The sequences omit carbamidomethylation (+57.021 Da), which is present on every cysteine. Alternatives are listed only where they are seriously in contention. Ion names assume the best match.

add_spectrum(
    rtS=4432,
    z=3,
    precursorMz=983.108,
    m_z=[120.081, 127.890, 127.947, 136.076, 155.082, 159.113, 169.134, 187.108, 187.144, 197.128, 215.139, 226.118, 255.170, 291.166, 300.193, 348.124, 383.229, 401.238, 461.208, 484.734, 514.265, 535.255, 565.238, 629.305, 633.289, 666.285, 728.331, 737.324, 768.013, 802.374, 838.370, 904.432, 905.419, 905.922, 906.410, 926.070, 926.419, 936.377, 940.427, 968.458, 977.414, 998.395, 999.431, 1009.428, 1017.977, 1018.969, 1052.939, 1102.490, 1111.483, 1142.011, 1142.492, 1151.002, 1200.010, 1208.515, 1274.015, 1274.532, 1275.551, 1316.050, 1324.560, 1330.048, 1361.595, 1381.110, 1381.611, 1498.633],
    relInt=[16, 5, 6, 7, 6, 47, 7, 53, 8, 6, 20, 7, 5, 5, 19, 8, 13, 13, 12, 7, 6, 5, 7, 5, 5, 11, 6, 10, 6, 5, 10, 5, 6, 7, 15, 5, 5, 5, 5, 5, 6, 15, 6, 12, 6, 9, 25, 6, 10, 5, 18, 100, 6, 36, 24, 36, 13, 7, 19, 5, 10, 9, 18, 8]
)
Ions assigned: 291.166 = y3 +SGK | 565.238 = y5 +CN | 666.285 = y6 +T | 737.324 = y7 +A | 838.370 = y8 +T | 998.395 = y9 +C | 1111.483 = y10 +L | 1274.532 = y11 +Y | 1361.595 = y12 +S | 1498.633 = y13 +H | 1009.428 = y17(2+) | 1052.939 = y18(2+) +S | 1102.490 = y19(2+) +V | 1151.002 = y20(2+) +P | 1208.515 = y21(2+) +D | 1274.015 = y22(2+) +M | 1324.560 = y23(2+) +T | 1381.110 = y24(2+) +L | 187.108 = b2 +SV | 300.193 = b3 +L | 401.238 = b4 +T | 1142.011 = y20-H2O(2+) | 1142.492 = y20-NH3(2+) | 1200.010 = y21-NH3(2+) | 1316.050 = y23-NH3(2+) | 383.229 = b4-H2O | 514.265 = b5-H2O | 629.305 = b6-H2O | 159.113 = a2 | 977.414 = precursor-NH3(3+) | 169.134 = int(PV-CO) | 187.144 = int(LT-CO) | 197.128 = int(PV) | 215.139 = int(LT) | 348.124 = int(TMD) | 461.208 = int(LTMD) | 120.081 = F immonium | 136.076 = Y immonium | 1381.611 = y24(2+) iso1
Matches:
- SVLTMDPVSFENEHSYLCTATCNSGK (90%)
Explained intensity: 80% | Bond coverage: 18 of 25 | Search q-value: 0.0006 | Source protein: Vascular cell adhesion protein 1 (Vcam1, P29534) | Species: Rattus norvegicus | Observed mass: 2946.302 Da | Stretches of unproven order: S1-V2, F10-E13, C22-N23, S24-K26

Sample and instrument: In terms of species, the sample is from Rattus norvegicus. The sample: material: decellularized polycaprolactone fiber reinforced biotube. Digestion protease: trypsin. Setup: Orbitrap Fusion, HCD.